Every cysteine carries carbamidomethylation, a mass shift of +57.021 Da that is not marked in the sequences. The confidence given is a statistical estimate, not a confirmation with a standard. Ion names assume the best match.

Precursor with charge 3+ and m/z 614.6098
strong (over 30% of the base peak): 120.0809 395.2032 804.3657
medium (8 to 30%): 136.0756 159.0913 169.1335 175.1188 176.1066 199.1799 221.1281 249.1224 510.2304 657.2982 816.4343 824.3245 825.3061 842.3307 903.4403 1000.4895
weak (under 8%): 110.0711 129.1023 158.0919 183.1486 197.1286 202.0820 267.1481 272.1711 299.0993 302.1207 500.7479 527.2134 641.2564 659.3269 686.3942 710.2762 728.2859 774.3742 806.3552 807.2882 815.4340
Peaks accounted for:
  175.12 y1
  395.20 y3
  510.23 y4
  657.30 y5
  804.37 y6
  903.44 y7
  1000.49 y8
  500.75 y8++
  249.12 b2
  527.21 b4
  641.26 b5
  728.29 b6
  842.33 b7
  158.09 y1-NH3
  710.28 b6-H2O
  824.32 b7-H2O
  825.31 b7-NH3
  221.13 a2
  169.13 int. PV-CO
  197.13 int. PV
  202.08 int. NS
  120.08 imm. F
  136.08 imm. Y
Proposed peptide: FTYDNSNPVFFDGYR
Assignment confidence: 99%
Lower-ranked matches: none
Mods: none; Theoretical neutral mass: 1840.8057 Da; Explained intensity: 80%; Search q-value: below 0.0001; Source protein: Integrin alpha-IIb (Itga2b, Q9QUM0); Location: 251-265; Organism: Mus musculus; Residues the ladder does not order: F1-T2, Y3-D4, G13-Y14

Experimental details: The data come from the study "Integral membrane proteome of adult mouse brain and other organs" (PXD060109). The sample is from Mus musculus. Recorded for this sample: genotype: wild type; material: spleen; extract: integral membrane fraction (carbonate-extracted); time: adult. Digestion enzyme: trypsin.